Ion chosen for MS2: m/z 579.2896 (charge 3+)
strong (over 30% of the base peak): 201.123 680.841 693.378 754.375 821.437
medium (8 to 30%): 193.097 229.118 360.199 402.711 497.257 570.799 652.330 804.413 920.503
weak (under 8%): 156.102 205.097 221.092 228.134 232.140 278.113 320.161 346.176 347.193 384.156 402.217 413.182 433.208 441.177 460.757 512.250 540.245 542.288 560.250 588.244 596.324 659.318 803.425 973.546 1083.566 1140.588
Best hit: DIFGYGYVQPVHQGR
Chance of being right: 0.99
Chemical formula: C80H114N22O22
Error: -0.5 ppm
Backbone bonds with an ion: 12 of 14
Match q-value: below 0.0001
Organism: Enterocloster citroniae
Neutral mass: 1734.847 Da
Residues whose order the peaks leave open: D1-I2, G14-R15
Assigned peaks:
y2 +GR	232.140
y3 +Q	360.199
y4 +H	497.257
y5 +V	596.324
y6 +P	693.378
y6++	347.193
y7 +Q	821.437
y8 +V	920.503
y8++	460.757
y9 +Y	1083.566
y9++	542.288
y10 +G	1140.588
y10++	570.799
y11++ +Y	652.330
y12++ +G	680.841
y13++ +F	754.375
b2 +DI	229.118
b4 +FG	433.208
y7-NH3	804.413
y7-NH3++	402.711
a2	201.123
internal GY-CO	193.097
internal FG	205.097
internal GY	221.092
internal VQ	228.134
internal GYG	278.113
internal GYV	320.161
internal YGY	384.156
internal GYGY	441.177

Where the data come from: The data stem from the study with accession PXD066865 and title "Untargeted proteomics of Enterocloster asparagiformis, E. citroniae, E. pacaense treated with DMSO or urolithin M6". Anaerobic cultures treated 4 h with 50 µM urolithin M6 or DMSO; cells pelleted, PBS-washed, sonicated in Tris/NaCl lysis buffer with protease inhibitors; soluble proteins analysed by untargeted LC-MS/MS on an Orbitrap Fusion. Experimental condition: material: cell lysate; treatment: vehicle (DMSO); time: 4 h. Peptides were produced with trypsin as the protease. The peptides were measured on Orbitrap Fusion.